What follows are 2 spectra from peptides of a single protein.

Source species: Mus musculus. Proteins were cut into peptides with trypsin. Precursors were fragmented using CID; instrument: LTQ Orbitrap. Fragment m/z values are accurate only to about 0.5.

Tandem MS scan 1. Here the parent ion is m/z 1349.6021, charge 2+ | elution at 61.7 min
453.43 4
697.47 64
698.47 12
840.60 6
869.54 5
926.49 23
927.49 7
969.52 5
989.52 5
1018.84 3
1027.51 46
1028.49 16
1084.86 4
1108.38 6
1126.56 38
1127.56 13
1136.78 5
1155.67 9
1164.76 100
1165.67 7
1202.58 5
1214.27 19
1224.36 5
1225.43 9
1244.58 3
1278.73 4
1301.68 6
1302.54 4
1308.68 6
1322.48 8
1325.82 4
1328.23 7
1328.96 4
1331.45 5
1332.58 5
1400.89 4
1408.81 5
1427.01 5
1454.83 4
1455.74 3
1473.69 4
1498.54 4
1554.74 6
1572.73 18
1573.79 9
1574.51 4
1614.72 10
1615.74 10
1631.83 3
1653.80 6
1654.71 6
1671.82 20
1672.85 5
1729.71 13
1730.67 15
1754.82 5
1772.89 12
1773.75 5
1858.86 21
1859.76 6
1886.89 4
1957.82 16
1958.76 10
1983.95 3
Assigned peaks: 453.43 is y3 | 697.47 is y5 | 698.47 is y5 isotope | 840.60 is b9 | 869.54 is y7 | 926.49 is y8 | 927.49 is y8 isotope | 969.52 is b10 | 1027.51 is y9 | 1028.49 is y9 isotope | 1126.56 is y10 | 1127.56 is y10 isotope | 1155.67 is y21-H2O++ | 1164.76 is y21++ | 1214.27 is y22++ | 1244.58 is b12 | 1278.73 is y23++ | 1454.83 is y13 | 1473.69 is b14 | 1554.74 is b15-H2O | 1572.73 is b15 | 1573.79 is b15 isotope | 1614.72 is y14 | 1615.74 is y14 isotope | 1653.80 is b16-H2O | 1671.82 is b16 | 1672.85 is b16 isotope | 1729.71 is y15 | 1730.67 is y15 isotope | 1754.82 is b17-H2O | 1772.89 is b17 | 1773.75 is b17 isotope | 1858.86 is y16 | 1859.76 is y16 isotope | 1886.89 is b19 | 1957.82 is y17 | 1958.76 is y17 isotope | 1983.95 is b20-H2O
Proposed sequence: AAEVPSSVVEDC(+57.02)DNVVTGGDPFYDR
Match confidence: confident

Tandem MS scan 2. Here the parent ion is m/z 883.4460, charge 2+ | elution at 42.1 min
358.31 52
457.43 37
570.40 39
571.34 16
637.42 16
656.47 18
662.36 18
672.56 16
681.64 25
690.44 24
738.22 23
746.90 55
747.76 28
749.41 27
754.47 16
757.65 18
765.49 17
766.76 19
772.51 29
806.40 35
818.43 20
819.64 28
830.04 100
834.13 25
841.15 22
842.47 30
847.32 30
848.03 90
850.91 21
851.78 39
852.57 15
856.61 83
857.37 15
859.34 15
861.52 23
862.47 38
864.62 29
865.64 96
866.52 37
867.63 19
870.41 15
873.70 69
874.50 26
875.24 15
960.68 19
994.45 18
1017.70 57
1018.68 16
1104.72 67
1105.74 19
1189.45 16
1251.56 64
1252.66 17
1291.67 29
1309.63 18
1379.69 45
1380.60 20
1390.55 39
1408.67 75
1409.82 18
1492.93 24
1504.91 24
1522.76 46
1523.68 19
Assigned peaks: 358.31 is y3 | 457.43 is y4 | 570.40 is y5 | 571.34 is y5 isotope | 662.36 is b5 | 690.44 is y13++ | 746.90 is y14++ | 749.41 is b6 | 754.47 is y7-H2O | 772.51 is y7 | 806.40 is b7 | 873.70 is y8 | 960.68 is y9 | 994.45 is b9 | 1017.70 is y10 | 1018.68 is y10 isotope | 1104.72 is y11 | 1105.74 is y11 isotope | 1251.56 is y12 | 1252.66 is y12 isotope | 1291.67 is b12-H2O | 1309.63 is b12 | 1379.69 is y13 | 1380.60 is y13 isotope | 1408.67 is b13 | 1409.82 is b13 isotope | 1492.93 is y14 | 1504.91 is b14-H2O | 1522.76 is b14 | 1523.68 is b14 isotope
Proposed sequence: C(+57.02)IIQM(+15.99)SGSTTTIVNPK
Match confidence: confident

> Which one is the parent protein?
Kinesin-like protein KIF1A (Kif1a, P33173).